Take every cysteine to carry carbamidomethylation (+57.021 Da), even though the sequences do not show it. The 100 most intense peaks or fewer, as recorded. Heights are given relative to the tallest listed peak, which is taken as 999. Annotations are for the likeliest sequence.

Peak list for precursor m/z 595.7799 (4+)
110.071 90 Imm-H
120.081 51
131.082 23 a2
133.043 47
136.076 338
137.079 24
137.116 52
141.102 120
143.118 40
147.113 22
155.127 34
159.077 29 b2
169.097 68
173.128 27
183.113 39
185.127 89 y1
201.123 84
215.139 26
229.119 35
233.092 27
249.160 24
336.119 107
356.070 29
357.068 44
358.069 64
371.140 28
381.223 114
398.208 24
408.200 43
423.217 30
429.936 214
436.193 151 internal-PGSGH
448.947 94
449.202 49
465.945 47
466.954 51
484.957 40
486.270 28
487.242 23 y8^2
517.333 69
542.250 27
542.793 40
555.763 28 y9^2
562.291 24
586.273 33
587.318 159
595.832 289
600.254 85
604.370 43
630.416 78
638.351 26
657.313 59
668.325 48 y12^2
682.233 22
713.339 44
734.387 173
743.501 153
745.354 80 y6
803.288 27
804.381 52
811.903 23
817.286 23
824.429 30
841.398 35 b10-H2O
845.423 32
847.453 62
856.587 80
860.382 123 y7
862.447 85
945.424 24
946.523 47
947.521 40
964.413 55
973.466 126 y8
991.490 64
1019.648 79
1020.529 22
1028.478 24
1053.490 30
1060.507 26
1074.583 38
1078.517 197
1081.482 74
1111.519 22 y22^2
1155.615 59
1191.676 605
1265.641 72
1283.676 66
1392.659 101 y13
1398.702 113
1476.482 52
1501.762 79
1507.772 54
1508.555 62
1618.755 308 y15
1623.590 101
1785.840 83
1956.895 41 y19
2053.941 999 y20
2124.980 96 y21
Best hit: ASPAPGSGHPEGPGAHLDMNSLDR[Label:13C(6)15N(4)]
Certainty: very strong, 99%
Modifications: a heavy SILAC label on R24 | Chemical formula: C92[13C]6H152N28[15N]4O35S | Monoisotopic mass: 2379.0901 Da | Mass error: +0.2 ppm | Bond coverage: 12 of 23 | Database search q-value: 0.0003 | Protein: Mitochondrial import receptor subunit TOM70 (TOMM70, O94826) | Protein's organism: Homo sapiens | Neutral mass: 2379.090 Da | Residues whose order the peaks leave open: A1-S2, G6-H9, P10-E11, P13-A15, M19-D23

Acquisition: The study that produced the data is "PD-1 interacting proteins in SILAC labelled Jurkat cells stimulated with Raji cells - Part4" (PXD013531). Sample: Homo sapiens. The sample: strain: Jurkat T cells with heavy-labelled Raji B cells; material: PD-1-OST affinity-purified complexes from cell lysate; extract: Strep-Tactin affinity purification. Digestion protease: trypsin. MS/MS acquired on Orbitrap Fusion Lumos. Processing: isotope clusters collapsed and converted to charge 1; other peaks left as measured.